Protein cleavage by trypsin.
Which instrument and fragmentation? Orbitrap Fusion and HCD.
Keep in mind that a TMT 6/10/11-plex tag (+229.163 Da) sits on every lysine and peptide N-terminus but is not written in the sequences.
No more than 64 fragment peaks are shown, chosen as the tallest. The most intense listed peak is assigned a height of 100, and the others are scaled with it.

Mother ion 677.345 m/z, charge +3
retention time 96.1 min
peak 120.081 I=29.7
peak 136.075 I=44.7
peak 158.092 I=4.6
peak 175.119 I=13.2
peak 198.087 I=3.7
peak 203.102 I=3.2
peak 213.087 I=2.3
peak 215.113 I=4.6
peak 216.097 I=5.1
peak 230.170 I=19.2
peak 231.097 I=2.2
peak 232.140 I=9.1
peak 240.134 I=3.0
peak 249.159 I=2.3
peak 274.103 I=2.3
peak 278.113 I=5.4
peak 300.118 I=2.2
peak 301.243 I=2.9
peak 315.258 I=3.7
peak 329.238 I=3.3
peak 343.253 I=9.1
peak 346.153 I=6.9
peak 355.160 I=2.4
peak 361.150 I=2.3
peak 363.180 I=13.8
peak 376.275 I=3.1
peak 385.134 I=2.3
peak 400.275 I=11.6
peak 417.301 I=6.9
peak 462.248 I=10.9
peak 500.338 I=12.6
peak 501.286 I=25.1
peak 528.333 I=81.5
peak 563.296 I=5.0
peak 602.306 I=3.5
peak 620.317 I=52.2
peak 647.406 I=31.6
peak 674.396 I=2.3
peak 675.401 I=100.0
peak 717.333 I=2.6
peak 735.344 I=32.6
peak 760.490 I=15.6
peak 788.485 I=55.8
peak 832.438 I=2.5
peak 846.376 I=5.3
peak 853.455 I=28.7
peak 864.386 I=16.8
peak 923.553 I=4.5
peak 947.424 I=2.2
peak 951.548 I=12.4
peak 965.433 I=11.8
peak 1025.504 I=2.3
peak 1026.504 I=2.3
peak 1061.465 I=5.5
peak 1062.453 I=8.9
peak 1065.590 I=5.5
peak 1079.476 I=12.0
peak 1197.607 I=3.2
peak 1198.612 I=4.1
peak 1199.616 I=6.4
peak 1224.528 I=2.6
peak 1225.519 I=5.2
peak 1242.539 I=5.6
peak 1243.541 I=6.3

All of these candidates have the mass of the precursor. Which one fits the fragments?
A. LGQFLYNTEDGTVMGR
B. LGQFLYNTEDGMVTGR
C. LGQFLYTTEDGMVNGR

Chosen: A (LGQFLYNTEDGTVMGR). Counting the matched b and y ions gives 18 for A, 16 for B and 10 for C.

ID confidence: very strong, 99%
Ion assignments: {"y1": 175.119, "y2": 232.140, "y3": 363.180, "y4": 462.248, "y5": 563.296, "y6": 620.317, "y7": 735.344, "y8": 864.386, "y9": 965.433, "y10": 1079.476, "y11": 1242.539, "b1": 343.253, "b2": 400.275, "b3": 528.333, "b4": 675.401, "b5": 788.485, "b6": 951.548, "b7": 1065.590, "y1-NH3": 158.092, "y2-NH3": 215.113, "y3-NH3": 346.153, "y6-H2O": 602.306, "y7-H2O": 717.333, "y8-H2O": 846.376, "y9-H2O": 947.424, "y10-H2O": 1061.465, "y10-NH3": 1062.453, "y11-H2O": 1224.528, "y11-NH3": 1225.519, "a1": 315.258, "a3": 500.338, "a4": 647.406, "a5": 760.490, "a6": 923.553, "int NT-H2O": 198.087, "int TE-CO": 203.102, "int TE-H2O": 213.087, "int NT": 216.097, "int TE": 231.097, "int DGT": 274.103, "int YN": 278.113, "imm F": 120.081, "imm Y": 136.075, "cleaved tag": 230.170, "y11 iso1": 1243.541}